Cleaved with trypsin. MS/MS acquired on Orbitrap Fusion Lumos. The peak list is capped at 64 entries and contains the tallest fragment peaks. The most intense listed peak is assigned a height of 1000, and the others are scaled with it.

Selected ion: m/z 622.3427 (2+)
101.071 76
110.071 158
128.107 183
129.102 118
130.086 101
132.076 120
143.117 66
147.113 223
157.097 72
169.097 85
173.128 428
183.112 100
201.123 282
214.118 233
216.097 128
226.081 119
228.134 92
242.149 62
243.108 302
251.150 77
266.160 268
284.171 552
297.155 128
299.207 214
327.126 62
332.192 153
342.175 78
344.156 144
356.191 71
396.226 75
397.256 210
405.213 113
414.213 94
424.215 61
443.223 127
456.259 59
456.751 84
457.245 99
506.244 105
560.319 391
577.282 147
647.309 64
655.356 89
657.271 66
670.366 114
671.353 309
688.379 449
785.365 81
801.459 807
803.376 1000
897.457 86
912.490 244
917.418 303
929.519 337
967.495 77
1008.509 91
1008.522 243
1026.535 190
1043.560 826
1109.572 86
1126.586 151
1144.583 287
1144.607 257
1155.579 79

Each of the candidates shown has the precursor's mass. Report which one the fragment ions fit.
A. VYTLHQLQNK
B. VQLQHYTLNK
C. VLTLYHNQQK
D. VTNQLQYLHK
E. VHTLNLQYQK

Chosen: D (VTNQLQYLHK).

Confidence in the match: 99%
Marked peaks: 101.071 = imm. Q; 110.071 = imm. H; 129.102 = y1-H2O; 130.086 = y1-NH3; 147.113 = y1; 173.128 = a2; 183.112 = b2-H2O; 201.123 = b2; 216.097 = int(TN); 242.149 = int(QL); 243.108 = int(NQ); 251.150 = int(LH); 266.160 = y2-H2O; 284.171 = y2; 297.155 = b3-H2O; 344.156 = int(TNQ); 356.191 = int(NQL); 397.256 = y3; 405.213 = int(LQY); 414.213 = int(YLH); 443.223 = b4; 456.751 = y7-NH3 2+; 560.319 = y4; 671.353 = y5-NH3; 688.379 = y5; 801.459 = y6; 912.490 = y7-NH3; 929.519 = y7; 1026.535 = y8-NH3; 1043.560 = y8; 1144.607 = y9